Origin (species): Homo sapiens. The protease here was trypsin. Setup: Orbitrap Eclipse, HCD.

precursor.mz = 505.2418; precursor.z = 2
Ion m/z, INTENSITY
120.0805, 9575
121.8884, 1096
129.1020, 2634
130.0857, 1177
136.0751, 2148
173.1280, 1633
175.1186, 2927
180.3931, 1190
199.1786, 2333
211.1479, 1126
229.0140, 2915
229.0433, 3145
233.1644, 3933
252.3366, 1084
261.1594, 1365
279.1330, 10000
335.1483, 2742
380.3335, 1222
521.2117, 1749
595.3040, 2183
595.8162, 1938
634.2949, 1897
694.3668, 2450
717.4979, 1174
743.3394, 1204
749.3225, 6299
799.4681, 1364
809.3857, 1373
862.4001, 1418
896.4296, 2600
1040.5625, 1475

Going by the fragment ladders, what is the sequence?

The precursor ion at m/z 505.2418 carries charge 2+, so its neutral mass is 1008.469 Da.

y ladder from the C-terminus, baseline water + proton = 19.018:
y1 175.1186: +156.1008 = R
y2 335.1483: +160.0297 = C(+57.02)
y? 521.2117: +186.0634 = maybe W, or A + D, or E + G; order not shown
y? 634.2949: +113.0832 = L/I
y? 749.3225: +115.0276 = D
y? 862.4001: +113.0776 = L/I
Subtracting the last y ion from MH+: 147.08 = F

Result: FLDL[gap 186.0634]C[Carbamidomethyl]R, incomplete where a mass is shown. I and L are not distinguished.

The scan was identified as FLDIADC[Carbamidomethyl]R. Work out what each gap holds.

186.0634: AD, 186.064 by calculation
Its calculated mass is 1008.470 Da, and the precursor gives 1008.469.

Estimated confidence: confident
Assigned peaks: 120.08 is imm(F) | 175.12 is y1 | 233.16 is a2 | 261.16 is b2 | 335.15 is y2 | 521.21 is y4 | 634.29 is y5 | 749.32 is y6 | 862.40 is y7